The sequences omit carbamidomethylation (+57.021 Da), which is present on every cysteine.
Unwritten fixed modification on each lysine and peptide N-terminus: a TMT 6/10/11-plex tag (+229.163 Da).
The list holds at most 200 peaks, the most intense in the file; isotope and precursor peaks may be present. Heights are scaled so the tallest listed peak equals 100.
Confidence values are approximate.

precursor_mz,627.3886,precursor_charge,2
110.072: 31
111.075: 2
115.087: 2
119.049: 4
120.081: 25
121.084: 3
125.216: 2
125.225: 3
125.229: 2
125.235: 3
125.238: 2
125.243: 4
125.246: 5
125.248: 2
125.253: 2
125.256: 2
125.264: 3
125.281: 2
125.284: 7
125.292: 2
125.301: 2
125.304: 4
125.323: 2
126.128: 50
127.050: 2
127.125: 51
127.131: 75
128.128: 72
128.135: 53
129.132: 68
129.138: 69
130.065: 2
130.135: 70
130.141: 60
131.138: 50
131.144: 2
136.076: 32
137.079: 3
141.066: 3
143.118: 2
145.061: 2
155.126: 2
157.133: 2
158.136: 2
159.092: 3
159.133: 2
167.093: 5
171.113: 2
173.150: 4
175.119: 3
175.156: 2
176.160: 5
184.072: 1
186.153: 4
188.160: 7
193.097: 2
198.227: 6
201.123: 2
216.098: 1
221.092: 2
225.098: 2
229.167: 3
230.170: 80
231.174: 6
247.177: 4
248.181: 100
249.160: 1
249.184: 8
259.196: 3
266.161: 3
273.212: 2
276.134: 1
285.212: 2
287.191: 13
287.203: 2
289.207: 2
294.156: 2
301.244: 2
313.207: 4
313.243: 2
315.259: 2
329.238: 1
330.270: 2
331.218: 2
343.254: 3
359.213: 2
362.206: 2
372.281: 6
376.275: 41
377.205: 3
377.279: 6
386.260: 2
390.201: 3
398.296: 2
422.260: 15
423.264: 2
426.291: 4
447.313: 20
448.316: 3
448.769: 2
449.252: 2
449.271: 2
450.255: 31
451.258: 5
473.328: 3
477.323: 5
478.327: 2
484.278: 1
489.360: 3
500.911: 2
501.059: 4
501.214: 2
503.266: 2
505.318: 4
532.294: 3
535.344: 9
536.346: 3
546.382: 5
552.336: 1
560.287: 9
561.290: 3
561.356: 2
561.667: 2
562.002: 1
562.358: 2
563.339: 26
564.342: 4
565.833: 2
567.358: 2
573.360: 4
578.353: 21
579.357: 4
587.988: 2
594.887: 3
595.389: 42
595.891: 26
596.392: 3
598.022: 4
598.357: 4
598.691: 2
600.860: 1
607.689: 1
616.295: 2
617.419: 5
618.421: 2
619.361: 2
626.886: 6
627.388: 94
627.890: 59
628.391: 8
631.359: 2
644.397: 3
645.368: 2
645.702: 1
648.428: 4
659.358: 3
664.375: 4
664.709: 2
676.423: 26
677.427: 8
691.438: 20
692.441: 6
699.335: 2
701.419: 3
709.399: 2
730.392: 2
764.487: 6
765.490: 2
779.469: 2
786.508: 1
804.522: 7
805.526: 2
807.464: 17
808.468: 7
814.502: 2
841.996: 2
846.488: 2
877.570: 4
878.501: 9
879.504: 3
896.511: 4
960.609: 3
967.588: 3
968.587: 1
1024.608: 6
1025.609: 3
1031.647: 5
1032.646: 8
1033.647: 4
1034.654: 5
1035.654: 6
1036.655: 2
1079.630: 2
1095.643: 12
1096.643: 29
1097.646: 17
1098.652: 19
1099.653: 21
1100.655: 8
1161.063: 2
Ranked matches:
1) GYILMAK: 99%
Formula: C53[13C]8H102N10[15N]2O13S
Monoisotopic mass: 1252.7619 Da
Mass error: +0.6 ppm
Explained intensity: 63%
Bond coverage: 6 of 6
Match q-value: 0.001
Neutral mass: 1252.763 Da
Residues the ladder does not order: none
Marked peaks:
ion	m/z
tag reporter	126.13
tag reporter	127.13
tag reporter	127.13
tag reporter	128.13
tag reporter	128.14
tag reporter	129.13
tag reporter	129.14
tag reporter	130.14
tag reporter	130.14
tag reporter	131.14
tag reporter	131.14
imm. Y	136.08
imm. Y iso1	137.08
intact tag	230.17
intact tag iso1	231.17
a1	259.20
b1	287.19
y1	376.28
y1 iso1	377.28
a2	422.26
a2 iso1	423.26
y2	447.31
y2 iso1	448.32
b2	450.26
b2 iso1	451.26
a3	535.34
a3 iso1	536.35
b3	563.34
b3 iso1	564.34
y3	578.35
y3 iso1	579.36
prec++	627.39
prec++ iso1	627.89
prec++ iso2	628.39
a4	648.43
b4	676.42
b4 iso1	677.43
y4	691.44
y4 iso1	692.44
a5	779.47
y5	804.52
y5 iso1	805.53
b5	807.46
b5 iso1	808.47
b6	878.50
b6 iso1	879.50
y6	967.59
y6 iso1	968.59

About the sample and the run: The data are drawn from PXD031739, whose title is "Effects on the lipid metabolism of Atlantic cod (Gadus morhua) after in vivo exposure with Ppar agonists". Sample source (organism): Gadus morhua. The sample: material: liver. Protein cleavage by trypsin. Which instrument and fragmentation? Q Exactive and HCD.